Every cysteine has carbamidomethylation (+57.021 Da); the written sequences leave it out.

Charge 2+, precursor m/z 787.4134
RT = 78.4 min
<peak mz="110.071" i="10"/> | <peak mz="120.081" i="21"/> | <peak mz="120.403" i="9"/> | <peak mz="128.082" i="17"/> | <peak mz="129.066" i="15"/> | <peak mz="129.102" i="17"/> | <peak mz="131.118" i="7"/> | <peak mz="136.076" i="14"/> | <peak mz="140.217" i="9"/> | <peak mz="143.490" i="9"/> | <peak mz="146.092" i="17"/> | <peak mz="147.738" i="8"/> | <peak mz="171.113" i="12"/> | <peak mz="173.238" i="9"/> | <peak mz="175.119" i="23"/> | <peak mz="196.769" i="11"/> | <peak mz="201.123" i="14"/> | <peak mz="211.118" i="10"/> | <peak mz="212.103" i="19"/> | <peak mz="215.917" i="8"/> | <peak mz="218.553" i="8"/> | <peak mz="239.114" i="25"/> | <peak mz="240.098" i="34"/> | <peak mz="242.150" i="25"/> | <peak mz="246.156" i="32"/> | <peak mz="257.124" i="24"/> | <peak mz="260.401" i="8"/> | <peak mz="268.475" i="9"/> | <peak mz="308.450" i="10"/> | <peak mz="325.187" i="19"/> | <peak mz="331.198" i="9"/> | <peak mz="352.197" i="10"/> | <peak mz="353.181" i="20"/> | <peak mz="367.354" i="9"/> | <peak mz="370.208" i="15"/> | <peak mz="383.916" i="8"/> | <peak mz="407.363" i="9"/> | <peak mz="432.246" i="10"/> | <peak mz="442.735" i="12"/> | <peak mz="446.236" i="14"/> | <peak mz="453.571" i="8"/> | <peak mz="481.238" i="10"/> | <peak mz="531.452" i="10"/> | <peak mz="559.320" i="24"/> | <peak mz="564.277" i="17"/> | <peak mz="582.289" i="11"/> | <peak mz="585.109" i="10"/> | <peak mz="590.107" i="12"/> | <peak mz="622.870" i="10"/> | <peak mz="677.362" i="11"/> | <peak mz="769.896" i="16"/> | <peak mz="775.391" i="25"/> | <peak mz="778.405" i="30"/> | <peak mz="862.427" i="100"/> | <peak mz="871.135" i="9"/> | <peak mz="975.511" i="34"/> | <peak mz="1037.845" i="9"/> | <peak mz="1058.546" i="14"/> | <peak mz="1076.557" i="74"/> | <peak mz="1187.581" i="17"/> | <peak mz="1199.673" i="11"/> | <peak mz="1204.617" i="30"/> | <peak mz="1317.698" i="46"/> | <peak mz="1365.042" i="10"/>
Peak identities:
ion	m/z
y1	175.119
y2	246.156
y4	446.236
y5	559.320
y7	775.391
y8	862.427
y9	975.511
y10	1076.557
y11	1204.617
y12	1317.698
b2	257.124
b3	370.208
y10-H2O	1058.546
y11-NH3	1187.581
b2-H2O	239.114
b2-NH3	240.098
b3-H2O	352.197
b3-NH3	353.181
b4-NH3	481.238
b5-NH3	582.289
p-H2O(2+)	778.405
int. LS	201.123
int. QL	242.150
Matches:
#1 QQLQTLSSELAEAR (99%)
Molecular formula: C65H112N20O25
Mass error: +1.0 ppm
Explained intensity: 58%
Bond coverage: 10 of 13
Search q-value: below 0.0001
Species: Dicentrarchus labrax
Precursor neutral mass: 1572.812 Da

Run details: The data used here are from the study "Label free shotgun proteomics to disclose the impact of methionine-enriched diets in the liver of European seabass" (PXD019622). Organism: Dicentrarchus labrax. Enzyme: trypsin. Note that the instrument was Q Exactive.